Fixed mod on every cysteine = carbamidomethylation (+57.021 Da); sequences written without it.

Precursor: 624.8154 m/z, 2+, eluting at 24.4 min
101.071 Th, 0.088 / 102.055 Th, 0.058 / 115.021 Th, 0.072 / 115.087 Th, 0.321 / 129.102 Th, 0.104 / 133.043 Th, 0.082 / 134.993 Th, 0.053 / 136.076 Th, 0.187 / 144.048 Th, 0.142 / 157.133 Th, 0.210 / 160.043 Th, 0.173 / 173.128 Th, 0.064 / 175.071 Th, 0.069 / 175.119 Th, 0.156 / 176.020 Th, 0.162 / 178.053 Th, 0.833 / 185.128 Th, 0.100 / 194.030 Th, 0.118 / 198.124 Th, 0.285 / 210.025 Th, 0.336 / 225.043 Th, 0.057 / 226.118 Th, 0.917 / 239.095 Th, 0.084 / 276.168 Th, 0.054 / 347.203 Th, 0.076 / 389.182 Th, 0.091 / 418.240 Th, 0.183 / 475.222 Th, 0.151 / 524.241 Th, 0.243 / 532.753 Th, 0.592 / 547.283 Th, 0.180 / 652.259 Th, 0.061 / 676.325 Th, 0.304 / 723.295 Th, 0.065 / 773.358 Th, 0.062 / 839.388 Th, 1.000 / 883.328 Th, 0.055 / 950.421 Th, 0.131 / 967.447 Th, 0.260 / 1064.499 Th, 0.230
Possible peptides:
  LAPQYEEAATR (secure)
Precursor error: +1.3 ppm
Intensity explained: 65%
Observed mass: 1247.616 Da
Ions assigned: {"101.071": "immonium Q", "102.055": "immonium E", "136.076": "immonium Y", "157.133": "a2", "175.119": "y1", "185.128": "b2", "198.124": "int(PQ-CO)", "226.118": "int(PQ)", "276.168": "y2", "347.203": "y3", "389.182": "int(PQY)", "418.240": "y4", "475.222": "y8-H2O(2+)", "524.241": "y9-NH3(2+)", "532.753": "y9(2+)", "547.283": "y5", "676.325": "y6", "839.388": "y7", "950.421": "y8-NH3", "967.447": "y8", "1064.499": "y9"}

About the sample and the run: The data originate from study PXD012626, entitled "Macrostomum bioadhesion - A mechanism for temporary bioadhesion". Material from Macrostomum lignano was analysed. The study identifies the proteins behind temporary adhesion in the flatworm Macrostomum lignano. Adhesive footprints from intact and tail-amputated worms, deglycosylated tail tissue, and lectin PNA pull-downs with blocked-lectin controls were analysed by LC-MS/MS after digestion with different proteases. Experimental condition: strain: DV1; material: adhesive footprints. Proteins were subjected to digestion with trypsin. Spectra from Q Exactive, fragmentation method HCD.